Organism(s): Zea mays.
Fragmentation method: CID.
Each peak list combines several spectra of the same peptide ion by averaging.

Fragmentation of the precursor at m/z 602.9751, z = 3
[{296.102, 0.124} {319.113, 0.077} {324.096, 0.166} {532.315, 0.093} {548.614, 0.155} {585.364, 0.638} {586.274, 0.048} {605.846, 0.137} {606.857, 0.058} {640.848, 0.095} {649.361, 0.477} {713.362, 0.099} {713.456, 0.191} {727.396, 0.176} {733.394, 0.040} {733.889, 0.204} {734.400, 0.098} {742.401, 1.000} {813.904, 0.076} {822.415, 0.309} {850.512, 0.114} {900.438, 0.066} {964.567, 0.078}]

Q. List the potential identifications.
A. YC[Carbamidomethyl]WSFVNHKPILSR (99%)

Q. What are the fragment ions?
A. 742.40 y12(2+), 585.36 y5, 649.36 y11(2+), 822.42 y13(2+), 733.89 y12-17(2+), 713.46 y6, 324.10 b2, 548.61 y13(3+), 605.85 y10(2+), 296.10 a2, 850.51 y7, 734.40 y12-17(2+) M+1, 640.85 y11-17(2+), 532.32 y9(2+), 813.90 y13-17(2+), 733.39 y12-18(2+)